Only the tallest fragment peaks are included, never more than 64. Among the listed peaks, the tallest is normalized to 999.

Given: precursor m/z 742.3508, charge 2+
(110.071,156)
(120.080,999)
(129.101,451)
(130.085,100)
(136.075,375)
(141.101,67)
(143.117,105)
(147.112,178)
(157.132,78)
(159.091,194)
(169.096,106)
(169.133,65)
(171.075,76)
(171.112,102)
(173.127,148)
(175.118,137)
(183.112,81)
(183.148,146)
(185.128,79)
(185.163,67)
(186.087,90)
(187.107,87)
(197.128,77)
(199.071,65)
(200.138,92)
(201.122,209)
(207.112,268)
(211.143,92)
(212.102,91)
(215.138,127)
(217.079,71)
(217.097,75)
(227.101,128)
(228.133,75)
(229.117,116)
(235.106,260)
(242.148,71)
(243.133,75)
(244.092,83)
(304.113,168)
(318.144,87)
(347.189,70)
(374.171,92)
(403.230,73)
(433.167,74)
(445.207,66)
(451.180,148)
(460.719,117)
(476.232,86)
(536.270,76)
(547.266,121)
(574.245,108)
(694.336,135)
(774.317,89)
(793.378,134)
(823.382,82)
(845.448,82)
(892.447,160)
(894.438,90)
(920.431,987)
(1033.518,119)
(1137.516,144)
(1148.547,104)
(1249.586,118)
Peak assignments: 147.112 -> y1 +K, 347.189 -> y3 +AE, 476.232 -> y4 +E, 547.266 -> y5 +A, 694.336 -> y6 +F, 823.382 -> y7 +E, 920.431 -> y8 +P, 460.719 -> y8(2+), 1033.518 -> y9 +L, 1148.547 -> y10 +D, 1249.586 -> y11 +T, 235.106 -> b2 +FS, 451.180 -> b4 +TD, 129.101 -> y1-H2O, 130.085 -> y1-NH3, 217.097 -> b2-H2O, 318.144 -> b3-H2O, 433.167 -> b4-H2O, 207.112 -> a2, 183.148 -> LP-CO internal, 199.071 -> TD-H2O internal, 201.122 -> DL-CO internal, 211.143 -> LP internal, 217.079 -> TD internal, 227.101 -> PE internal, 229.117 -> DL internal, 304.113 -> STD internal, 374.171 -> PEF internal, 445.207 -> PEFA internal, 574.245 -> PEFAE internal, 120.080 -> imm. F
Peptide call: FSTDLPEFAEAEK
Estimated probability: 99%
Close rivals: n/a
Modified residues: none | Molecular formula: C67H98N14O24 | Calculated mass: 1482.6878 Da | Share of listed intensity explained: 62% | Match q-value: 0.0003 | Precursor neutral mass: 1482.687 Da | Order not shown by the fragments: F1-S2, A11-E12

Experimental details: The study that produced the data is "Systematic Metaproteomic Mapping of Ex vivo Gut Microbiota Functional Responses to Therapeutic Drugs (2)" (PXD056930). Sample details: organism: human gut metagenome; material: feces (ex vivo cultured gut microbiota). Proteolysis was carried out with trypsin. Tandem mass spectra were obtained on Orbitrap Exploris 480 by means of HCD fragmentation.